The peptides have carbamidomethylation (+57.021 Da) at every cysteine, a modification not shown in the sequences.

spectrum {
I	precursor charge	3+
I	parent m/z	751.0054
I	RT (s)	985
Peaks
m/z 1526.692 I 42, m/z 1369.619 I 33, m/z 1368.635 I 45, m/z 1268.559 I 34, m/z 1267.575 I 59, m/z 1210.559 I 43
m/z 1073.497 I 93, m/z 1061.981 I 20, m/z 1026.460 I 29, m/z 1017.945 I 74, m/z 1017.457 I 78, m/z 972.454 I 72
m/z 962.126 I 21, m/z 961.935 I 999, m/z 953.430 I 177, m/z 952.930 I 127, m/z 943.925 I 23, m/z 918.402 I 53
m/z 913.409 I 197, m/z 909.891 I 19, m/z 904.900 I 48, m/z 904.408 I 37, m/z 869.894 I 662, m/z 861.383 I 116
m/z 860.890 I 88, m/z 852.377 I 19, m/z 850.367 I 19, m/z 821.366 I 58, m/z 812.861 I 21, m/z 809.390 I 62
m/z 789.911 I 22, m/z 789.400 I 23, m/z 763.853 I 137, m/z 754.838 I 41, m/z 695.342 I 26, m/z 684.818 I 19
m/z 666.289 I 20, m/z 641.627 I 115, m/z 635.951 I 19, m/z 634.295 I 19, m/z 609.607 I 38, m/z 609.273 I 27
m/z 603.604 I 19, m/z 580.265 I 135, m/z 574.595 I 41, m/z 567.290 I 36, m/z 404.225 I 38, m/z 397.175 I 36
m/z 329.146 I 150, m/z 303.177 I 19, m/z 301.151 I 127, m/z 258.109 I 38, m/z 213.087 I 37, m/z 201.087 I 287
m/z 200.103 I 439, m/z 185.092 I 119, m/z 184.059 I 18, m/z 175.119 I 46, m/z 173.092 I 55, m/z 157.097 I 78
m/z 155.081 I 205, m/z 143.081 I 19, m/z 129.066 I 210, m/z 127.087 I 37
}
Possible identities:
1) GAAEPSPDGTTGHTYNQYTQR, 0.99
Formula: C94H139N29O36; Share of listed intensity explained: 83%; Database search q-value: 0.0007; Measured neutral mass: 2249.994 Da; Peptide ends: one end was not made by the enzyme; Residues whose order the peaks leave open: G1-A2, G9-T10
Ion assignments: 961.94 = y17++, 869.89 = y15++, 200.10 = b3+, 201.09 = int. AE, 129.07 = b2+, 913.41 = y16++, 953.43 = y17-NH3++, 329.15 = b4+, 763.85 = y13++, 952.93 = y17-H2O++, 301.15 = a4+, 185.09 = int. PS, 861.38 = y15-NH3++, 1073.50 = y8+, 860.89 = y15-H2O++, 157.10 = int. PS-CO, 1017.46 = y18-H2O++, 1017.95 = y18-NH3++, 972.45 = y7+, 809.39 = y6+, 1267.58 = y10+, 821.37 = y14++, 173.09 = int. AE-CO, 904.90 = y16-NH3++, 175.12 = y1+, 1368.64 = y11+, 1210.56 = y9+, 1526.69 = y13+, 404.23 = y3+, 213.09 = int. PD, 904.41 = y16-H2O++, 567.29 = y4+, 397.18 = int. PSPD, 1026.46 = y18++, 695.34 = y5+, 812.86 = y14-NH3++, 1061.98 = y19++, 143.08 = int. AA, 303.18 = y2+, 634.30 = y10++, 684.82 = y11++

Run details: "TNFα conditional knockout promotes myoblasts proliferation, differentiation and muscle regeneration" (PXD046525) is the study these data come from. The sample under study is from Mus musculus. Sample details: material: primary myoblasts; genotype: floxed control (Tnf flox); time: 2 days differentiation; extract: nuclear protein fraction. Enzymatic digestion was performed using trypsin. Instrument: Orbitrap Exploris 480 (fragmentation by HCD).